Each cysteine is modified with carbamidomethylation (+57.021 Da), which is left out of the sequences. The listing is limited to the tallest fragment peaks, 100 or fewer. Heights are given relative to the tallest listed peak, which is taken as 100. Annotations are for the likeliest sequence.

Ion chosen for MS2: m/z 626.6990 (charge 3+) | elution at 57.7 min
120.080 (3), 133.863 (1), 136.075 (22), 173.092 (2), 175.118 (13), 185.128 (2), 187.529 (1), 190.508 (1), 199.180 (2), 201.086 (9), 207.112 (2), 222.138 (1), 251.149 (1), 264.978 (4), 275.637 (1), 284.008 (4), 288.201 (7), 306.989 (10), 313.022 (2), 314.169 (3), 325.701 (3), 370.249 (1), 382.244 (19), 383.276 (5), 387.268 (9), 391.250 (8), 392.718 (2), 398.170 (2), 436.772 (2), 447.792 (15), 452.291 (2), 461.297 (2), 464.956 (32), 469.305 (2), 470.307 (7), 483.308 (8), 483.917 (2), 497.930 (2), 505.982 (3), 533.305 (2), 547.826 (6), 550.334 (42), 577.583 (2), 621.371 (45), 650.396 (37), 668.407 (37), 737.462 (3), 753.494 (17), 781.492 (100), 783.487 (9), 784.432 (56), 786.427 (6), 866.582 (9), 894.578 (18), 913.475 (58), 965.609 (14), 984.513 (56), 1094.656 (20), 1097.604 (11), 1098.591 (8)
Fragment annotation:
ion	m/z
y1	175.118
y2	288.201
y3	387.268
y4	550.334
y5	621.371
y6	784.432
y6++	392.718
y7	913.475
y8	984.513
y9	1097.604
b3	383.276
b4	470.307
b6	668.407
b7	781.492
b7++	391.250
b8	894.578
b8++	447.792
b9	965.609
b9++	483.308
b10	1094.656
b10++	547.826
y3-NH3	370.249
y4-NH3	533.305
b4-H2O	452.291
b6-H2O	650.396
b6-H2O++	325.701
b7-H2O++	382.244
a7	753.494
a8	866.582
int. AE-CO	173.092
int. LA	185.128
int. AE	201.086
int. LAE	314.169
int. YAY	398.170
imm(Y)	136.075
Proposed peptides: {"RIISPTLLAEYAYVLR": "confident, 99%"}
Calculated mass: 1877.0775 Da
Intensity explained: 86%
Backbone bonds with an ion: 12 of 15
Neutral mass: 1877.075 Da

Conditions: Biological source: Homo sapiens. Fragmentation by HCD.